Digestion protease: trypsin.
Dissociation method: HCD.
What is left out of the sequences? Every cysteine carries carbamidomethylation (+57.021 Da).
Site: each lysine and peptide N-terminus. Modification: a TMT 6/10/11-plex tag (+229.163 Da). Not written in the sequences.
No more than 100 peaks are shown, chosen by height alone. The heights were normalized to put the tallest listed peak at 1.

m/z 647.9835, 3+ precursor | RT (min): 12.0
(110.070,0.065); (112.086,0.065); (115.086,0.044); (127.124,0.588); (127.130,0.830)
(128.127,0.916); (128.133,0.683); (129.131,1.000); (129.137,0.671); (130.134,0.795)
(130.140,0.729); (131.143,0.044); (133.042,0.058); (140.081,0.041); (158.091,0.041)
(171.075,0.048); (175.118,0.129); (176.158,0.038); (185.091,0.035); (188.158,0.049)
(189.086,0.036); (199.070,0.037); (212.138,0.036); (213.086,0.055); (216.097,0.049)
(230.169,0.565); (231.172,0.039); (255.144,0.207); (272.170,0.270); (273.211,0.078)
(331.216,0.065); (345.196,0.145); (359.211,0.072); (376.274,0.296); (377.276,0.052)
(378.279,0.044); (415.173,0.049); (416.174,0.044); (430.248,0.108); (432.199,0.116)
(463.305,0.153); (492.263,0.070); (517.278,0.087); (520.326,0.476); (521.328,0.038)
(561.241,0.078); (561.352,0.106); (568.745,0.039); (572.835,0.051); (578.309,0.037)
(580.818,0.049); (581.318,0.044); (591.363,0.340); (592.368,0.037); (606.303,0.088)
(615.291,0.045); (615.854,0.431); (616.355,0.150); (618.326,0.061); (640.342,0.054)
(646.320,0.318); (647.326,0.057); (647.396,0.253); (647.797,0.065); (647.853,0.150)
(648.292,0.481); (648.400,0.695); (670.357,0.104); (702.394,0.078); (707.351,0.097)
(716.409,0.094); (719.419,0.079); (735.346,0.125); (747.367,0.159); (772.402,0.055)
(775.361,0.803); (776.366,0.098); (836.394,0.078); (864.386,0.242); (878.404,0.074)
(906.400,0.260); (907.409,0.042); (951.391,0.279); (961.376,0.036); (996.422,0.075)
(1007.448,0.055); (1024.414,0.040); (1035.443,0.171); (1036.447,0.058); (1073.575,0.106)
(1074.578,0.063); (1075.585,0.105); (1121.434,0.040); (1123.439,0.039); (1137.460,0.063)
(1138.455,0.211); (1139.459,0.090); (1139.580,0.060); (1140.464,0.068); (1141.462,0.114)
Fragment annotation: reporter ion (127.12), reporter ion (127.13), reporter ion (128.13), reporter ion (128.13), reporter ion (129.13), reporter ion (129.14), reporter ion (130.13), reporter ion (130.14), reporter ion (131.14), int AGS (216.10), cleaved tag (230.17), cleaved tag isotope (231.17), a1 (273.21), y1 (376.27), y1 isotope (377.28), b2 (430.25), y2 (463.31), b3 (517.28), y3 (520.33), y3 isotope (521.33), y4 (591.36), y4 isotope (592.37), a4 (618.33), b4 (646.32), b4 isotope (647.33), y5-NH3 (702.39), y5 (719.42), a5 (747.37), b5 (775.36), b5 isotope (776.37), a6 (878.40), b6 (906.40), b6 isotope (907.41), a7 (1007.45), b7 (1035.44), b7 isotope (1036.45)
Putative peptide: AESEEMETSQAGSK
Confidence: near certain, 99%
Theoretical neutral mass: 1940.9403 Da | Mass error: -6.0 ppm | Explained intensity: 61% | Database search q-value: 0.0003 | Measured neutral mass: 1940.929 Da | Order taken from the database: A1-E2, T8-S9